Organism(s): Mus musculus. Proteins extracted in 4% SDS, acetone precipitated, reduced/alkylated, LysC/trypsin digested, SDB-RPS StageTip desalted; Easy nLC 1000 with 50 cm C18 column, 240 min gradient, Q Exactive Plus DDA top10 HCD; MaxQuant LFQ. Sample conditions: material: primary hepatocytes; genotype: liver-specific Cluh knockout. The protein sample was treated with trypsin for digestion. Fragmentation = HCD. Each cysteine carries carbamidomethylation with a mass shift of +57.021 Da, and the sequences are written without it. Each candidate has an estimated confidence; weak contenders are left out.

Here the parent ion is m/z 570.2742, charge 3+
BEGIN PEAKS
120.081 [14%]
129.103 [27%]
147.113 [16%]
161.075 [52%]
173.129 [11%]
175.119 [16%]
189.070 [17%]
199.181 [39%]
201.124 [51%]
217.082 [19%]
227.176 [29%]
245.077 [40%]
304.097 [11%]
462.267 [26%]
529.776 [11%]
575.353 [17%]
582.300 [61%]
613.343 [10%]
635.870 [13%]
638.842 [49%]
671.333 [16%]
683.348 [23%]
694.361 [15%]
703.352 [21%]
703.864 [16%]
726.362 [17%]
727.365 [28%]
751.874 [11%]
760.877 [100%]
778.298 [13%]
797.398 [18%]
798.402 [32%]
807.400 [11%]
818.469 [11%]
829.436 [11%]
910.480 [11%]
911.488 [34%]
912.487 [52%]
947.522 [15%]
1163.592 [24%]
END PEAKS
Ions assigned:
161.075,a2+
173.129,internal LS-CO
175.119,y1+
189.070,b2+
201.124,internal LS
217.082,internal SE
245.077,internal DE
304.097,b3+
462.267,y4+
529.776,y9-H2O++
575.353,y5+
582.300,y10++
638.842,y11++
694.361,y12-H2O++
751.874,y13-H2O++
760.877,y13++
818.469,y7+
947.522,y8+
1163.592,y10+
Candidates, best first:
1. GMDELSEEDKLTVSR: 0.99
PTMs: none; Molecular formula: C69H117N19O29S; Calculated mass: 1707.7985 Da; Precursor error: +1.3 ppm; Matched intensity: 55%; Protein: ATP synthase F(1) complex catalytic subunit beta, mitochondrial (Atp5f1b, P56480); Position in protein: 442-456; Measured neutral mass: 1707.801 Da